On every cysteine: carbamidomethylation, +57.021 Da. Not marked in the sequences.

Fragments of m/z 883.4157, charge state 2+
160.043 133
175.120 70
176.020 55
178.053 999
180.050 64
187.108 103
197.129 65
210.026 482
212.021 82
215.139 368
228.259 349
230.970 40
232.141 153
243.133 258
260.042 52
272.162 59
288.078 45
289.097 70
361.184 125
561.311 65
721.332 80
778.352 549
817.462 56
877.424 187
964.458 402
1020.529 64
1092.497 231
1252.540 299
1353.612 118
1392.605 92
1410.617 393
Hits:
  EILGTCQSVGCTVEGR (prob. 99%)
Chemical formula: C70H120N22O27S2; Explained intensity: 58%; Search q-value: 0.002; Source protein: Large ribosomal subunit protein uL11 (LOC112453944, A0A6J1PN70); Observed mass: 1764.817 Da; Order not fixed by the main ion series: E1-I2, C11-V13
Peak labels: 175.120 = y1; 187.108 = SV internal; 215.139 = a2; 232.141 = y2; 243.133 = b2; 272.162 = LGT internal; 289.097 = CQ internal; 361.184 = y3; 721.332 = y6; 778.352 = y7; 877.424 = y8; 964.458 = y9; 1092.497 = y10; 1252.540 = y11; 1353.612 = y12; 1392.605 = y13-H2O; 1410.617 = y13

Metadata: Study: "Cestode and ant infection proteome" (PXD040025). organism=Temnothorax nylanderi. The enzyme used for digestion was trypsin. Note that the data were acquired on Q Exactive HF with HCD fragmentation.